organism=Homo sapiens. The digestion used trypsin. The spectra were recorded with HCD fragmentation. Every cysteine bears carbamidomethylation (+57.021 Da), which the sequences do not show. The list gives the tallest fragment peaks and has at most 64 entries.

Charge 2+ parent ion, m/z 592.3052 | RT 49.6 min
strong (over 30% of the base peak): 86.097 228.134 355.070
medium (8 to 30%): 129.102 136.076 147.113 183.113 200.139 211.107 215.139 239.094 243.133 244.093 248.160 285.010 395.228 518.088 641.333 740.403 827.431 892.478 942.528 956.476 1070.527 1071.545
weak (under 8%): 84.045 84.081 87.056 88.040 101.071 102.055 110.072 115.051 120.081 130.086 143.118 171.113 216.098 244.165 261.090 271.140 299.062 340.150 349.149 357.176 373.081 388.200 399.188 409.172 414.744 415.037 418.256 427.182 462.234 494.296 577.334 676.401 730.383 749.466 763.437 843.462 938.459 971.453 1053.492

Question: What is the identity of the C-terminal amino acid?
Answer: K (lysine).

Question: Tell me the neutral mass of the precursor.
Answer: Result 1182.596 Da; calc: (m/z − 1.00728) × 2.

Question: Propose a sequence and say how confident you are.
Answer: LNESVM(+15.99)VFTK
Confidence: 99%

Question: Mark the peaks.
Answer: immonium L/I = 86.097, b2 = 228.134, y7 = 827.431, y8 = 956.476, y1 = 147.113, a2 = 200.139, y5 = 641.333, y6 = 740.403, b2-NH3 = 211.107, y2 = 248.160, y3 = 395.228, y9 = 1070.527, y8-CH4SO = 892.478, y1-H2O = 129.102, int NE = 244.093, b3 = 357.176, y7-CH4SO = 763.437, y4 = 494.296, b3-NH3 = 340.150, immonium F = 120.081, immonium K-NH3 = 84.081, immonium N = 87.056, immonium E = 102.055, y6-CH4SO = 676.401, int NE-CO = 216.098, y1-NH3 = 130.086, b4-NH3 = 427.182, y8-H2O = 938.459, y5-CH4SO = 577.334, immonium E-H2O = 84.045, y9-NH3 = 1053.492

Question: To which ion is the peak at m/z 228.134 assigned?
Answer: m/z 228.134 is assigned as b2, that is, the first 2 residues (LN), charge 1+.

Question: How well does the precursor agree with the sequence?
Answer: Theoretical m/z 592.3050; mass error +0.3 ppm.

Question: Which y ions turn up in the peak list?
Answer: y1, y2, y3, y4, y5, y6, y7, y8 and y9.

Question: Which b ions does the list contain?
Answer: b2 and b3.